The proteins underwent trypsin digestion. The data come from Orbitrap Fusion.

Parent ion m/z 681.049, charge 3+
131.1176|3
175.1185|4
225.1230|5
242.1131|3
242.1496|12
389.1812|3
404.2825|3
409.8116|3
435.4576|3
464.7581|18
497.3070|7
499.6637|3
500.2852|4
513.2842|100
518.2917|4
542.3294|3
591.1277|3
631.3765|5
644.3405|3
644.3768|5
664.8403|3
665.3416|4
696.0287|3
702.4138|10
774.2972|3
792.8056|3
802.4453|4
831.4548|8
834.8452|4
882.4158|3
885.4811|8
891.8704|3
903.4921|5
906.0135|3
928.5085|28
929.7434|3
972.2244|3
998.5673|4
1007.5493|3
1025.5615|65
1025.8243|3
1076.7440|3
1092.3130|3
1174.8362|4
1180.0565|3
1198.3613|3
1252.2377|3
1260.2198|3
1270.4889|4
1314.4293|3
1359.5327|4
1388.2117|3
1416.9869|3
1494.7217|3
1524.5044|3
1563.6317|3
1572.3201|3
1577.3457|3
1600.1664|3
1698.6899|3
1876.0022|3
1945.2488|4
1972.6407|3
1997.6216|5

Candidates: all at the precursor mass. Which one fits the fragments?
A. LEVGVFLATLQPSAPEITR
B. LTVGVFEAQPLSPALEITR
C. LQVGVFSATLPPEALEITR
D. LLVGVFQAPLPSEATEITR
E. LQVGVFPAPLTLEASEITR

LQVGVFSATLPPEALEITR, choice C. b and y ions matched to peaks: 2 for A, 4 for B, 14 for C, 2 for D and 5 for E.

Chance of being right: 99%
Peaks accounted for:
513.2842 → y(9)²⁺
1025.5615 → y(9)
928.5085 → y(8)
464.7581 → y(8)²⁺
242.1496 → b(2)
702.4138 → y(6)
885.4811 → b(9)-H2O
831.4548 → y(7)
497.3070 → b(5)
644.3768 → b(6)
225.1230 → b(2)-NH3
903.4921 → b(9)
631.3765 → y(5)
998.5673 → b(10)-H2O
518.2917 → y(4)
175.1185 → y(1)
500.2852 → y(4)-H2O
802.4453 → b(8)
1007.5493 → y(9)-H2O